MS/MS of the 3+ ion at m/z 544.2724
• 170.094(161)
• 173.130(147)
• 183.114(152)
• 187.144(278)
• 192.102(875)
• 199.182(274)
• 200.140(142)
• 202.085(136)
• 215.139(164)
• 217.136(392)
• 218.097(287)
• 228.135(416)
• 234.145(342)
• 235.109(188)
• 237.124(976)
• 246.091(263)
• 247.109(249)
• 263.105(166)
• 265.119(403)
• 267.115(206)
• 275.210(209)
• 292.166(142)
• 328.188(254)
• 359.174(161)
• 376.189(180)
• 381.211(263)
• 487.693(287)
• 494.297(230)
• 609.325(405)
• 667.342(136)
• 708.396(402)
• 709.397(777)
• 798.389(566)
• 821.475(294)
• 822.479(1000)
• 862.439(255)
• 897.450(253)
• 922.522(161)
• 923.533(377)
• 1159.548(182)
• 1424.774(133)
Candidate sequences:
1. INMLDFVMNDYKK (high, 99%)
Theoretical neutral mass: 1629.7895 Da
Precursor mass error: +3.6 ppm
Matched intensity: 16%
Bonds covered: 7 of 12
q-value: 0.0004
Residues whose order the peaks leave open: I1-N2, D5-F6, N9-Y11
Peak assignments: 200.140 a2, 228.135 b2, 275.210 y2, 359.174 b3, 667.342 y5, 798.389 y6, 897.450 y7, 1159.548 y9
Apparently also in the isolation window: YTIVDLFSK (2+), giving 234.145 y2, 265.119 b2, 381.211 y3, 494.297 y4, 609.325 y5, 708.396 y6, 821.475 y7, 922.522 y8

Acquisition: Conditions of this sample: organism: Plasmodium falciparum; strain: NF54; extract: streptavidin pull-down of biotinylated proteins; method: nanoLC-MS/MS Orbitrap Exploris 480 DDA positive mode. Proteins were proteolysed with trypsin. Note that fragmentation was by HCD.